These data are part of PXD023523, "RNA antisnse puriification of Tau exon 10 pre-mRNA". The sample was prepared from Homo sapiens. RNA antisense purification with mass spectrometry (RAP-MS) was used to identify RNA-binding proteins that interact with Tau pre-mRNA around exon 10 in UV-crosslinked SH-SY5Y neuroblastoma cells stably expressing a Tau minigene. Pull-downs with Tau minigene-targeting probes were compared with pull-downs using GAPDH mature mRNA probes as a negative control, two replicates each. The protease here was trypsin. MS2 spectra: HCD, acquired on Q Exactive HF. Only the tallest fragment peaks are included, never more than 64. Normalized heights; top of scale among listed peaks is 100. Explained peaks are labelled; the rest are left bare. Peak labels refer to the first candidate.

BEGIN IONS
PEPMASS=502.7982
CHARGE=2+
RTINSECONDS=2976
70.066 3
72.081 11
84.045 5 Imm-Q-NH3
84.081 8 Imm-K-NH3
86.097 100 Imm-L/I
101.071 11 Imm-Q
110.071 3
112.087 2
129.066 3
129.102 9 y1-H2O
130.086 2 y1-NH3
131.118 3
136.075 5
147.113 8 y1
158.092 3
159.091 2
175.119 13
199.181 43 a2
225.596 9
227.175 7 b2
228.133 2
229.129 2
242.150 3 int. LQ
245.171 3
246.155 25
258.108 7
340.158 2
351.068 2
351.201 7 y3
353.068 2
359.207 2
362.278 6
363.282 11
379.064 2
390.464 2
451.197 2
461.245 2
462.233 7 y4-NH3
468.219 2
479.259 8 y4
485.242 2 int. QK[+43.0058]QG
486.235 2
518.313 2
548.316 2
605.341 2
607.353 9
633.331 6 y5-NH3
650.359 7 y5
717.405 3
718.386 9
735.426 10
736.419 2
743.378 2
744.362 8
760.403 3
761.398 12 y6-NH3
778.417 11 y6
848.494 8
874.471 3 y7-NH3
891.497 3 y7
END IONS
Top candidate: ILQK[+43.0058]QGFK
Estimated probability: 90%
Could also be: none found
Monoisotopic mass: 1003.5815 Da | Intensity explained: 58% | Bonds covered: 6 of 7 | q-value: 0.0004 | Taxon: Homo sapiens | Neutral mass: 1003.582 Da | Residues the ladder does not order: G6-F7